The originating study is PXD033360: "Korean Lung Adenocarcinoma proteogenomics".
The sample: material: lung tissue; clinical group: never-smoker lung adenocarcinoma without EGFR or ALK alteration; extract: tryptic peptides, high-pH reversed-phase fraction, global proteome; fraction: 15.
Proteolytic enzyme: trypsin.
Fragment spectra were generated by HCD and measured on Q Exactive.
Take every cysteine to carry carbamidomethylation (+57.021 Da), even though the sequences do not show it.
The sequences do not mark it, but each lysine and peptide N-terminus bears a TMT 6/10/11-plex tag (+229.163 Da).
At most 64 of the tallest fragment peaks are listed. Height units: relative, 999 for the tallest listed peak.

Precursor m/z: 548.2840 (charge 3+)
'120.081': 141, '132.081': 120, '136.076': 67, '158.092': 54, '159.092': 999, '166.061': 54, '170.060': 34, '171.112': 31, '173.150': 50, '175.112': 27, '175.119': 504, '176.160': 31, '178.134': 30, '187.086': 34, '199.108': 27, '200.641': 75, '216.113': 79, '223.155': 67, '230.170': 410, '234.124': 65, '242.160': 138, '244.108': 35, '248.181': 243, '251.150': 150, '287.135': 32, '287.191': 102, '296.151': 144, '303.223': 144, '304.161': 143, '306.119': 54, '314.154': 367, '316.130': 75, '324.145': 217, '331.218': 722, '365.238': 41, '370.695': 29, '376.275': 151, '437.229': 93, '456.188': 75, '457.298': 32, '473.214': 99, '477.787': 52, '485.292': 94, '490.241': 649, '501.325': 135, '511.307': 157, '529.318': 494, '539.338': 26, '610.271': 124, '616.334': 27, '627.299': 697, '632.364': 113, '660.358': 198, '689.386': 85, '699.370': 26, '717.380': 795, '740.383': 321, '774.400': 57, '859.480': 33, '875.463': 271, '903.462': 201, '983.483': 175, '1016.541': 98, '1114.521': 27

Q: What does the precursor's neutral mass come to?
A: 1641.830 Da = 3 × (m/z − 1.00728).

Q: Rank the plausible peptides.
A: TPTMGWLHWER - very high

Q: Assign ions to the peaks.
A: {"175.12": "y1", "304.16": "y2", "490.24": "y3", "627.30": "y4", "314.15": "y4^2", "740.38": "y5", "370.70": "y5^2", "983.48": "y7", "1114.52": "y8", "331.22": "b1", "529.32": "b3", "660.36": "b4", "717.38": "b5", "903.46": "b6", "1016.54": "b7", "158.09": "y1-NH3", "287.14": "y2-NH3", "473.21": "y3-NH3", "610.27": "y4-NH3", "511.31": "b3-H2O", "699.37": "b5-H2O", "303.22": "a1", "501.33": "a3", "632.36": "a4", "689.39": "a5", "875.46": "a6", "171.11": "int. PT-CO", "199.11": "int. PT", "216.11": "int. GW-CO", "223.16": "int. LH-CO", "244.11": "int. GW", "251.15": "int. LH", "296.15": "int. HW-CO", "316.13": "int. WE", "324.15": "int. HW", "437.23": "int. WLH", "159.09": "imm. W", "230.17": "tag ion"}

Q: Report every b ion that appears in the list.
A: b1, b3, b4, b5, b6 and b7.

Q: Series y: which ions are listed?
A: y1, y2, y3, y4, y5, y7 and y8.